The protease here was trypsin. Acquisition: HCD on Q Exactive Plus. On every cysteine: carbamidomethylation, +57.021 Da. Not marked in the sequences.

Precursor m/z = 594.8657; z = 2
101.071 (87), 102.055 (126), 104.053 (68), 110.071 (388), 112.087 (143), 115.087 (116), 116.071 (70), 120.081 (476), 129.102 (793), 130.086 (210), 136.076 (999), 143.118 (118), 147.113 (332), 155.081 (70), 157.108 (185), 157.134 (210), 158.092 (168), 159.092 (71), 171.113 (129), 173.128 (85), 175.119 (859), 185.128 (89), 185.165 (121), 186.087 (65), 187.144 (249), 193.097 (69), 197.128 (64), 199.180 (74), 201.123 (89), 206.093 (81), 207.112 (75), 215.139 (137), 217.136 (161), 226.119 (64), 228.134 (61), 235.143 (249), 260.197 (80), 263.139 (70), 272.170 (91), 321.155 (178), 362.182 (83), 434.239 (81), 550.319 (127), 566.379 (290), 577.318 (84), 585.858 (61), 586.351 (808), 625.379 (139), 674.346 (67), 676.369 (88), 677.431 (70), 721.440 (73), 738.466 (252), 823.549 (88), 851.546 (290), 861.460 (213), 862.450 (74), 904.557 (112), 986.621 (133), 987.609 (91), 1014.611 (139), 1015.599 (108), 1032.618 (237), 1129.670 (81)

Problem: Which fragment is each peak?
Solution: 175.12 (y1), 677.43 (y5), 904.56 (y7), 1032.62 (y8), 625.38 (b5), 738.47 (b6), 851.55 (b7), 1014.61 (b8), 157.11 (y1-H2O), 158.09 (y1-NH3), 321.16 (y2-NH3), 434.24 (y3-NH3), 1015.60 (y8-NH3), 721.44 (b6-NH3), 823.55 (a7), 986.62 (a8), 585.86 (prec-H2O^2), 586.35 (prec-NH3^2), 101.07 (Q immonium), 112.09 (R-NH3 immonium), 136.08 (Y immonium)

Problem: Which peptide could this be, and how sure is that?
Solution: {"RQQVLLLYR": "high, 99%"}

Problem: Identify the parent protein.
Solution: LYR motif-containing protein 2 (LYRM2, Q9NU23), residues 19 to 27.

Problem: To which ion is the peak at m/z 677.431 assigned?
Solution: That's y5 at m/z 677.431, in other words the last 5 residues (LLLYR), charge 1+.